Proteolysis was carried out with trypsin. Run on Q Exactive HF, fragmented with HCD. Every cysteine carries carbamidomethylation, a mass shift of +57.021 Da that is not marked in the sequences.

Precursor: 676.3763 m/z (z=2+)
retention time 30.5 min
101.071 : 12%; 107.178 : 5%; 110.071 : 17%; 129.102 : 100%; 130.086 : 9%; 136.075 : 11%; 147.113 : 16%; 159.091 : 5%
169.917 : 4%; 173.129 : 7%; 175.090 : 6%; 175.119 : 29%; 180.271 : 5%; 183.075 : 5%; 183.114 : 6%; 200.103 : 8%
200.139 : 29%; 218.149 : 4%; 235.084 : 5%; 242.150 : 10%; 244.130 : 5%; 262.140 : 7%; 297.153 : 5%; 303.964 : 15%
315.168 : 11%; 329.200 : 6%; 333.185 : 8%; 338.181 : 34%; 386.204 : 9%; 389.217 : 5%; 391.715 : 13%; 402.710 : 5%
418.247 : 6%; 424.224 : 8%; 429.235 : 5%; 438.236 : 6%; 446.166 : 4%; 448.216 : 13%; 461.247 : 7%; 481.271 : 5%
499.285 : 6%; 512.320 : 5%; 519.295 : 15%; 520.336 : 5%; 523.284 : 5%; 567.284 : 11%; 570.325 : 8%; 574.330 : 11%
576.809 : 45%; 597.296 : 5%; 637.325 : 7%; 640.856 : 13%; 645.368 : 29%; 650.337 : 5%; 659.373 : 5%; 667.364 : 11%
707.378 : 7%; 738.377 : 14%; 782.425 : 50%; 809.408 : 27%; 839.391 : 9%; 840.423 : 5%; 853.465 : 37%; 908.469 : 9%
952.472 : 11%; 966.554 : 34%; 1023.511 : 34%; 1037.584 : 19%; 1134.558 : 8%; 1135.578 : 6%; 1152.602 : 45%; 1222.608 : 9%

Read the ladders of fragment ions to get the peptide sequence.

The neutral mass is 1350.738 Da for the 2+ precursor at m/z 676.3763.

y-ion ladder, read starting at the C-terminus, from H2O plus a proton (19.018):
y1 175.119: +156.101 = R
y3 333.185: +158.066 = perhaps A + S, or G + T (order unknown)
y4 461.247: +128.062 = Q
y5 574.330: +113.083 = L/I
y6 645.368: +71.038 = A
y7 782.425: +137.057 = H
y8 853.465: +71.040 = A
y9 966.554: +113.089 = L/I
y10 1037.584: +71.030 = A
y11 1152.602: +115.018 = maybe D
Difference between MH+ and the last y ion: 199.14 = perhaps A + K (order unknown)

The b ions, taken from the N-terminus, build up from a proton (1.007):
b2 200.139: +199.132 = perhaps A + K (order unknown)
b3 315.168: +115.029 = maybe D
b4 386.204: +71.036 = A
b5 499.285: +113.081 = L/I
b6 570.325: +71.040 = A
b7 707.378: +137.053 = H

These steps get as far as <gap 199.132><gap 115.029>ALAHALQ<gap 158.066>R, leaving the gaps open. Mass does not tell L from I, so L stands for either.

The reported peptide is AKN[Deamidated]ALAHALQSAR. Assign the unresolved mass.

The gap of 199.132 is AK, calculated 199.132.
The gap of 115.029 is N[Deamidated], calculated 115.027.
The gap of 158.066 is SA, calculated 158.069.
Its calculated mass is 1350.737 Da, and the precursor gives 1350.738.

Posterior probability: 0.99
Assigned peaks: 101.071 -> immonium Q | 110.071 -> immonium H | 175.119 -> y1 | 183.114 -> b2-NH3 | 200.139 -> b2 | 242.150 -> int LQ | 244.130 -> int KN[Deamidated] | 297.153 -> b3-H2O | 315.168 -> b3 | 333.185 -> y3 | 386.204 -> b4 | 391.715 -> y7 2+ | 461.247 -> y4 | 481.271 -> b5-H2O | 499.285 -> b5 | 519.295 -> y10 2+ | 570.325 -> b6 | 574.330 -> y5 | 576.809 -> y11 2+ | 640.856 -> y12 2+ | 645.368 -> y6 | 667.364 -> prec-H2O 2+ | 707.378 -> b7 | 782.425 -> y7 | 853.465 -> y8 | 966.554 -> y9 | 1037.584 -> y10 | 1135.578 -> y11-NH3 | 1152.602 -> y11